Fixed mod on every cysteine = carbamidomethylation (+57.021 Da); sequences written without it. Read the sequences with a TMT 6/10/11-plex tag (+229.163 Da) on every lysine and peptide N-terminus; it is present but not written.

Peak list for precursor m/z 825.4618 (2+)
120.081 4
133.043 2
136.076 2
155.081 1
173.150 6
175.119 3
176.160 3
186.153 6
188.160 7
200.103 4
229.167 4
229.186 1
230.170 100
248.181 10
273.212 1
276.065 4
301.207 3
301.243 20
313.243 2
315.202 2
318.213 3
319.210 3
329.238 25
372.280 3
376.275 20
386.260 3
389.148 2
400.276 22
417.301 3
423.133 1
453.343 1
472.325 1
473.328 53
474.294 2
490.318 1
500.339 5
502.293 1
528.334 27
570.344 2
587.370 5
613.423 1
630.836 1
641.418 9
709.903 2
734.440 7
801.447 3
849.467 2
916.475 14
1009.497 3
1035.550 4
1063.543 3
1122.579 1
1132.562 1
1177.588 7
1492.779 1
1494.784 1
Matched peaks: 120.08 [Imm-F], 133.04 [Imm-C(cam)], 200.10 [AQ internal], 230.17 [tag ion], 276.07 [CD internal], 301.24 [a1], 329.24 [b1], 372.28 [a2], 376.28 [y1], 389.15 [LCD internal], 400.28 [b2], 423.13 [CDF internal], 473.33 [y2], 500.34 [a3], 528.33 [b3], 570.34 [y3-NH3], 587.37 [y3], 613.42 [a4], 641.42 [b4], 734.44 [y4], 801.45 [b5], 849.47 [y5], 916.48 [b6], 1009.50 [y6], 1035.55 [a7], 1063.54 [b7], 1122.58 [y7], 1177.59 [b8]
Interpretation: VAQLCDFNPK
Probability: 99%
Mods: only the fixed ones; Formula: C68[13C]8H122N16[15N]2O20S; Precursor error: +4.7 ppm; Share of listed intensity explained: 83%; Cleavages seen: 9 of 9; Taxon: Mus musculus

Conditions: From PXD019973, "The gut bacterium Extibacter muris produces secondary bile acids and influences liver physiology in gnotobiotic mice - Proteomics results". The material is from Mus musculus. Protein cleavage by trypsin. Instrument: Q Exactive HF.